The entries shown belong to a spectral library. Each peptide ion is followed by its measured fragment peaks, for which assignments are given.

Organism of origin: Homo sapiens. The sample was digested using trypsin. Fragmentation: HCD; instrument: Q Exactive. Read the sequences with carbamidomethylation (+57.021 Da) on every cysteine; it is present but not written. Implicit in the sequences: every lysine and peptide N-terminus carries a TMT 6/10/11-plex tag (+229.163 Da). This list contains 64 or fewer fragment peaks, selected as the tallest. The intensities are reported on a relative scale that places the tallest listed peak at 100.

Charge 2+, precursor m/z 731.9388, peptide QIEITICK
120.081 11
136.076 13
158.093 2
173.150 7
175.108 3
175.119 8
176.160 5
186.153 5
188.160 9
229.167 3
230.170 100 intact tag
243.134 5 internal IE
248.181 28
329.238 3
330.234 22 a1
337.198 6
343.254 2
350.204 3
358.229 63 b1
358.252 2
365.239 19
376.276 37 y1
376.300 3
433.298 5
442.323 3
443.319 8 a2
471.313 27 b2
473.328 12
519.810 6
520.311 6
536.307 32 y2
555.408 3
556.366 2
572.362 7 a3
597.859 3
600.356 54 b3
619.872 3
644.345 2
649.392 15 y3
659.393 3
701.928 3
708.842 2
713.440 22 b4
723.429 9 prec-NH3++
750.439 27 y4
752.042 2
770.458 3
796.476 11 b5-H2O
814.486 25 b5
856.904 2
863.523 18 y5
909.565 11 b6-H2O
927.569 3 b6
992.568 19 y6
1087.600 2 b7
1105.646 17 y7
1115.635 2
1233.710 8
1287.727 2
1290.725 2
1304.743 8
1305.741 16
1307.751 16
1308.751 21
Estimated probability: 0.99